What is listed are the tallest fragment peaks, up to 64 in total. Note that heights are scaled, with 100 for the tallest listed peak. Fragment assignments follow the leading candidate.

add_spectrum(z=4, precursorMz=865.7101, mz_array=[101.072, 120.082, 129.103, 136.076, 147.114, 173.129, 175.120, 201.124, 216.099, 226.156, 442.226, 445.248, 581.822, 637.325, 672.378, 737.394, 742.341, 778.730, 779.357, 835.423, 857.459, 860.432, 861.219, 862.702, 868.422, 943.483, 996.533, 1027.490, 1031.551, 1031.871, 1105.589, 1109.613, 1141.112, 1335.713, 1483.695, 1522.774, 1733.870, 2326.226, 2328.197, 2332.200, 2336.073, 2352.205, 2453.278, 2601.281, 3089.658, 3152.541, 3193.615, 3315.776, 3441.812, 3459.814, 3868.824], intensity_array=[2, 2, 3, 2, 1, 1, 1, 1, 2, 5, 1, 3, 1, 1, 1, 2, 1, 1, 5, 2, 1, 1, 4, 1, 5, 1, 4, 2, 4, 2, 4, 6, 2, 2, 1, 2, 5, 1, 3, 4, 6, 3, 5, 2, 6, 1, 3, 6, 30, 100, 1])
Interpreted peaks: 3459.814 -> prec, 3315.776 -> y32, 2453.278 -> y23, 861.219 -> prec-H2O⁴⁺, 1105.589 -> y20²⁺, 2352.205 -> y22, 1141.112 -> y21²⁺, 1522.774 -> b17, 737.394 -> y20³⁺, 101.072 -> immonium Q, 175.120 -> y1, 672.378 -> y6
Interpretation: GSPKPAAVEAVTAAGSQHIQTLTDEVTKQGNVVR
Assignment confidence: 60%
Observed mass: 3458.811 Da

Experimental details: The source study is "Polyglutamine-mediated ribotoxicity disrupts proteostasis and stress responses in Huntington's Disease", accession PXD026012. The study covers Homo sapiens and Mus musculus. Recorded for this sample: method: HCD, Orbitrap MS/MS peak list (MaxQuant). Protease for the digest: trypsin. Note that fragments of known charge are reported as if singly charged.